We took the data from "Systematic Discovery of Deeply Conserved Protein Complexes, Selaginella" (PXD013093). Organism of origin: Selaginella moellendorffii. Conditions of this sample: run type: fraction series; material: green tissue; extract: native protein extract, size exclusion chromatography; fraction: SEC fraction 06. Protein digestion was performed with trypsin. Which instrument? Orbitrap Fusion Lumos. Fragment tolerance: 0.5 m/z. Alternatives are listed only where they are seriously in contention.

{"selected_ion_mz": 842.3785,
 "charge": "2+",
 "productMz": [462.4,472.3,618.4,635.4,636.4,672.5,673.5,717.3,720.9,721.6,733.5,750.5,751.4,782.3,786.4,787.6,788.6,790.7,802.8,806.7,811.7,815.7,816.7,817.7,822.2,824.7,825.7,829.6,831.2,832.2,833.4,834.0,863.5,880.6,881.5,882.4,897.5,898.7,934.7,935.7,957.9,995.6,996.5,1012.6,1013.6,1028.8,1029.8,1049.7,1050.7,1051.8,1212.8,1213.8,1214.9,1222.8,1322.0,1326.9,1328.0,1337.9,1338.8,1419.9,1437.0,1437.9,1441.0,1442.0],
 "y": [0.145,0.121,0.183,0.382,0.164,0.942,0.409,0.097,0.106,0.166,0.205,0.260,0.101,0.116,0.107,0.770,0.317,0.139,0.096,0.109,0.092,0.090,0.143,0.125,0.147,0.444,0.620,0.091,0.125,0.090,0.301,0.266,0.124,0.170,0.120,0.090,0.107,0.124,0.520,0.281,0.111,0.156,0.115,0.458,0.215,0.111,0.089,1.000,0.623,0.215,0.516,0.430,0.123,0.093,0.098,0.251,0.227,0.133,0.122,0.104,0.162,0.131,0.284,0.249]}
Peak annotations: 462.4 is y(4); 472.3 is b(4); 618.4 is b(5)-NH3; 635.4 is b(5); 636.4 is b(5) M+1; 672.5 is y(6); 673.5 is y(6) M+1; 733.5 is b(6)-NH3; 750.5 is b(6); 751.4 is b(6) M+1; 787.6 is y(7); 788.6 is y(7) M+1; 833.4 is p-H2O++; 880.6 is b(7)-NH3; 881.5 is b(7)-NH3 M+1; 897.5 is b(7); 934.7 is y(8); 935.7 is y(8) M+1; 1012.6 is b(8); 1013.6 is b(8) M+1; 1049.7 is y(9); 1050.7 is y(9) M+1; 1212.8 is y(10); 1213.8 is y(10) M+1; 1222.8 is b(10); 1326.9 is y(11); 1328.0 is y(11) M+1; 1337.9 is b(11); 1338.8 is b(11) M+1; 1441.0 is y(12); 1442.0 is y(12) M+1
Sequence: NENNYDFDPLDVTK (99%)
Calculated monoisotopic mass: 1682.7424 Da
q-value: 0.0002
Measured neutral mass: 1682.742 Da
Order taken from the database: N1-E2, P9-L10, V12-K14